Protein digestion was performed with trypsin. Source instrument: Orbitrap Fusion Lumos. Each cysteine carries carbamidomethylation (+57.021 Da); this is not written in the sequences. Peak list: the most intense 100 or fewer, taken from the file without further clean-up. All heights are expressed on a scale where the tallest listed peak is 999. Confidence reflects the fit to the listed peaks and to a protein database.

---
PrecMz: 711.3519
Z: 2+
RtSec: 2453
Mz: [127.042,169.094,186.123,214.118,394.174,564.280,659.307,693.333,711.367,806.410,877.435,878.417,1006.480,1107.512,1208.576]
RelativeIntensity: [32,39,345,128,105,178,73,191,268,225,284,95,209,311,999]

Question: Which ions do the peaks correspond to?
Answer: 394.174 (y_3 +CSK) | 564.280 (y_5 +GI) | 693.333 (y_6 +E) | 806.410 (y_7 +L) | 877.435 (y_8 +A) | 1006.480 (y_9 +E) | 1107.512 (y_10 +T) | 1208.576 (y_11 +T) | 214.118 (b_2 +NV) | 186.123 (a_2)

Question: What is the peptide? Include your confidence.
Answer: NVTTEALEGICSK, high, 99%

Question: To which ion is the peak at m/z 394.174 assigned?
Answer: Ion y_3 is the peak at m/z 394.174: the last 3 residues (CSK), charge 1+.

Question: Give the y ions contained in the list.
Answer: y3, y5, y6, y7, y8, y9, y10 and y11.

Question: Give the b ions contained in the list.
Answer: b2.